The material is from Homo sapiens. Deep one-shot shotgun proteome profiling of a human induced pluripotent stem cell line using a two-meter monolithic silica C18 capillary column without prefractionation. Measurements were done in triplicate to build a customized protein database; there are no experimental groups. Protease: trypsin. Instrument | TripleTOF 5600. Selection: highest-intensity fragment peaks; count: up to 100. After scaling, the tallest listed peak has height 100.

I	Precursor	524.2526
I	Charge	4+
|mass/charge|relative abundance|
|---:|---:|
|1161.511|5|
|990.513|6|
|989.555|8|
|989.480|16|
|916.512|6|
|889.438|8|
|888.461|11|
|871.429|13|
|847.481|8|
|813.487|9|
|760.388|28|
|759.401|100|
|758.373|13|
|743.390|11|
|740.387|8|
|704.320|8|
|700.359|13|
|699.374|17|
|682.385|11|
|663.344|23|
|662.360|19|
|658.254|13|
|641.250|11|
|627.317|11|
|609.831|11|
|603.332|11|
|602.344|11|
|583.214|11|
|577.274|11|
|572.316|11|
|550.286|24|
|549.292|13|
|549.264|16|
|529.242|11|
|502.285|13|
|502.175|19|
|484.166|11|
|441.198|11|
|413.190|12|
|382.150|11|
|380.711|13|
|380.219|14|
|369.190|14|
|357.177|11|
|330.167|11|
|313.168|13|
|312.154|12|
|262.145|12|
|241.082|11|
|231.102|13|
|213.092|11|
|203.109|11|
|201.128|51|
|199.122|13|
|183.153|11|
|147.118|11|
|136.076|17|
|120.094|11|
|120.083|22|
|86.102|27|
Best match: HEVSPLPC(cam)HAVGPYSC(cam)KR, 45%
Peak assignments:
b7 760.388
y4 550.286
b6 663.344
imm(Y) 136.076
b7++ 380.711
b9++ 529.242
y5++ 357.177